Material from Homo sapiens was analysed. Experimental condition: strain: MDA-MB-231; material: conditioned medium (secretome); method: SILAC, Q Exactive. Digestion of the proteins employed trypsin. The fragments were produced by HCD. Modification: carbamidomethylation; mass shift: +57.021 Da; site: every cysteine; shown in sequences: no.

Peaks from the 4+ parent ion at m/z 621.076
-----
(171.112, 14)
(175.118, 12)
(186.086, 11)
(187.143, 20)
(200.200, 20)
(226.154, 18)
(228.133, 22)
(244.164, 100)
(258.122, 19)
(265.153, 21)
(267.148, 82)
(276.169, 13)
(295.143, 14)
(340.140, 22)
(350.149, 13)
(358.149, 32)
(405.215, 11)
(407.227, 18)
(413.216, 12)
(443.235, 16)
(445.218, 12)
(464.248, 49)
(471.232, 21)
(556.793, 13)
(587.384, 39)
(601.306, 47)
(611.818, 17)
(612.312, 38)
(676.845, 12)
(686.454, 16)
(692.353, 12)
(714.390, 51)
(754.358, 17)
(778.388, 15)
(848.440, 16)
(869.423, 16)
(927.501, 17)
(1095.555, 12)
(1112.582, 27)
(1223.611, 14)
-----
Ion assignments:
244.164	y2 +PK
407.227	y3 +Y
464.248	y4 +G
601.306	y5 +H
714.390	y6 +L
927.501	y8 +NV
1112.582	y10 +GQ
556.793	y10^2
295.143	b2 +FF
443.235	b7^2
692.353	b18^3
226.154	y2-18
1095.555	y10-17
1223.611	y11-17
676.845	b11-17^2
267.148	a2
171.112	int(AV)
186.086	int(QG)
228.133	int(VQ)
258.122	int(WA)
276.169	int(FK)
350.149	int(YW)
358.149	int(HGY)
471.232	int(LHGY)
ID: FFKGNKYWAVQGQNVLHGYPK, probable, 90%
Monoisotopic mass: 2480.2753 Da
Explained intensity: 68%
Bonds covered: 9 of 20
Species: Homo sapiens
Residues whose order the peaks leave open: K3-Y7, W8-Q11, G12-Q13, N14-V15, P20-K21